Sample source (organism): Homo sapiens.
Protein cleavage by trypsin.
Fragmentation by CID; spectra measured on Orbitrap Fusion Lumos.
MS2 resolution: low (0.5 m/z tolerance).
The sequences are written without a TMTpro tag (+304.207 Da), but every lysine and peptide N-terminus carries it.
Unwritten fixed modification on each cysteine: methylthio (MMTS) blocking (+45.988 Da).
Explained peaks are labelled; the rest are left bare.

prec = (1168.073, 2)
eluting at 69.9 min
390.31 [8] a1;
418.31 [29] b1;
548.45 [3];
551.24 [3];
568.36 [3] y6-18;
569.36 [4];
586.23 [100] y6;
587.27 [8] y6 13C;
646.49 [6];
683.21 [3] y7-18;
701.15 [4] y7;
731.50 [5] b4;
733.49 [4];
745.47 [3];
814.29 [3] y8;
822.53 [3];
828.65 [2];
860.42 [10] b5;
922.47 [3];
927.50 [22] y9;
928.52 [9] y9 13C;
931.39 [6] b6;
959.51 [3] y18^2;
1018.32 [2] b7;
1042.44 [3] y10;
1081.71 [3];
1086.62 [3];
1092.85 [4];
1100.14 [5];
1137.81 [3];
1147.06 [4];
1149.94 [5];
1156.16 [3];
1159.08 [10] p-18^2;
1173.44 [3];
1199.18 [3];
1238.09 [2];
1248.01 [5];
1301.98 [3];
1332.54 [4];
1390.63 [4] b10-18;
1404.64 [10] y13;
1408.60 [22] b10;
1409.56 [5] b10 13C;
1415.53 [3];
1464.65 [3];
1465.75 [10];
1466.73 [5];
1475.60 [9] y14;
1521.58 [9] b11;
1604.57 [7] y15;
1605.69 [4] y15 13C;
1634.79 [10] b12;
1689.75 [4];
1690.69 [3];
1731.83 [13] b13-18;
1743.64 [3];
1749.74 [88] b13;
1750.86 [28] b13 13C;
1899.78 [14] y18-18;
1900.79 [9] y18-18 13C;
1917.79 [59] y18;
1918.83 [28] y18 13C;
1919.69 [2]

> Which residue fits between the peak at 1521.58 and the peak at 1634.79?
A gap of 113.21 fits leucine or isoleucine (L/I), residue mass 113.08.

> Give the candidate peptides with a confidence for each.
IPSEEASQM(ox)DLLDGPGAER - 98%